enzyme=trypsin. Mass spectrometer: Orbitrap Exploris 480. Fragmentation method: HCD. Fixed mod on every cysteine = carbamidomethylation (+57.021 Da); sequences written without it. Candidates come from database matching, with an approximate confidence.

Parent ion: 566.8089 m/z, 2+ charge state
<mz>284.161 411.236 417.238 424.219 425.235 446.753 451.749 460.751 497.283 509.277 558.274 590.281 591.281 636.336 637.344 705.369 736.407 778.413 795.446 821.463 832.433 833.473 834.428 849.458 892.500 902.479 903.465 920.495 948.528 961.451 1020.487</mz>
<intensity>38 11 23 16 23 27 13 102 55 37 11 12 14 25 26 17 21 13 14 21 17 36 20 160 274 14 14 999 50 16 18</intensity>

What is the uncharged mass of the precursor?
Take the m/z, subtract 1.00728, multiply what remains by 2, and you get 1131.603 Da.

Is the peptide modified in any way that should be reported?
No, there is none to report.

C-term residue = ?
Proline, i.e. P.

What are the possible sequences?
SPVGRPPSAAPP [0.99]

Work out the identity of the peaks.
{"b3": 284.161, "y5-H2O": 424.219, "b9++": 425.235, "b10-H2O++": 451.749, "b10++": 460.751, "b5": 497.283, "b11++": 509.277, "y7": 636.336, "a9": 821.463, "b9-NH3": 832.433, "b9": 849.458, "a10": 892.500, "b10-H2O": 902.479, "b10-NH3": 903.465, "b10": 920.495, "y10": 948.528}

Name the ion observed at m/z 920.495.
At m/z 920.495: b10, corresponding to the first 10 residues (SPVGRPPSAA), charge 1+.

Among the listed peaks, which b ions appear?
b3, b5, b9, b10 and b11.

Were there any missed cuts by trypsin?
Missed sites: 0.